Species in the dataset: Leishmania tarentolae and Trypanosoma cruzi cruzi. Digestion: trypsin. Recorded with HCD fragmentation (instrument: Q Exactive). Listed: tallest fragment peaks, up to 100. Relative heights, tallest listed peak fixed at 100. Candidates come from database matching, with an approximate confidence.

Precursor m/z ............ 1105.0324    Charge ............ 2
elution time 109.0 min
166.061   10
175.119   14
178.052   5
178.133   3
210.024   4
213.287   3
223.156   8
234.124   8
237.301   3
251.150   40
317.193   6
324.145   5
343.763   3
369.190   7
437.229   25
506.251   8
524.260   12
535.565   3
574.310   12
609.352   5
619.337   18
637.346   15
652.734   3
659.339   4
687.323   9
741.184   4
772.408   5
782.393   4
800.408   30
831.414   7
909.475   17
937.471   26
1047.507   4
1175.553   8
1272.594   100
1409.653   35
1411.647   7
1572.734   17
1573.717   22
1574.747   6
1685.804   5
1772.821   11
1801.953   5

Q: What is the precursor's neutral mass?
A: Applying (m/z − 1.00728) × 2 yields 2208.050 Da.

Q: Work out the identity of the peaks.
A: 175.12 y1, 223.16 a2, 251.15 b2, 317.19 y3, 324.15 internal HW, 437.23 b3, 506.25 b4-H2O, 524.26 b4, 574.31 y5, 609.35 a5, 619.34 b5-H2O, 637.35 b5, 782.39 b6-H2O, 800.41 b6, 831.41 y7, 909.48 a7, 937.47 b7, 1175.55 y11, 1272.59 y12, 1409.65 y13, 1685.80 y15, 1772.82 y16

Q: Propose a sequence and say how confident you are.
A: {"LHWSLYHPGASEQEWAAAR": "very high, 99%"}

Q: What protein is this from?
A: Uncharacterized protein (LtaPh_2209500, A0A640KGX4, Leishmania tarentolae), residues 946 to 964.

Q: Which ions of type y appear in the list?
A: y1, y3, y5, y7, y11, y12, y13, y15 and y16.

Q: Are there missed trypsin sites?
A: It has none.